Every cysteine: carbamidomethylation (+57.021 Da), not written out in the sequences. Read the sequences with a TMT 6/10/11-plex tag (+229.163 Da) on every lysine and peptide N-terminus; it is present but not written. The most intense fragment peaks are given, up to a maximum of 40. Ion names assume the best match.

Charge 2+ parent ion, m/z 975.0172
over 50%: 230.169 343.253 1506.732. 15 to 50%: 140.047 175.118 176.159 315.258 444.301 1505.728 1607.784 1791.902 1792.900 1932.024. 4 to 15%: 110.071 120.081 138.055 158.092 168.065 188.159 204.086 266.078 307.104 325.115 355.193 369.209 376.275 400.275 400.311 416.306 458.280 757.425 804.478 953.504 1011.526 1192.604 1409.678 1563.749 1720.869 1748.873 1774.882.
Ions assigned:
175.118,y1+ +R
1192.604,y11+
1505.728,y14+ +PSE
343.253,b1+ +L
444.301,b2+ +T
757.425,b5+ +PSE
158.092,y1-NH3+
1011.526,b8-H2O+
315.258,a1+
416.306,a2+
120.081,imm F
230.169,tag ion
Matches:
- LTPSEANSAFQAQSLR 90%
Explained intensity: 47% | Cleavages seen: 4 of 15 | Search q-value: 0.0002 | Source protein: Uncharacterized protein (NEMVEDRAFT_v1g233333, A7SL41) | Position in protein: 12-27 | Organism: Nematostella vectensis | Observed mass: 1948.020 Da | Residues the ladder does not order: P3-E5, A6-L15

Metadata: The biological material was derived from Nematostella vectensis. The sample: material: decellularized mesoglea (extracellular matrix). The digest was prepared with trypsin. For these measurements the instrument was Q Exactive.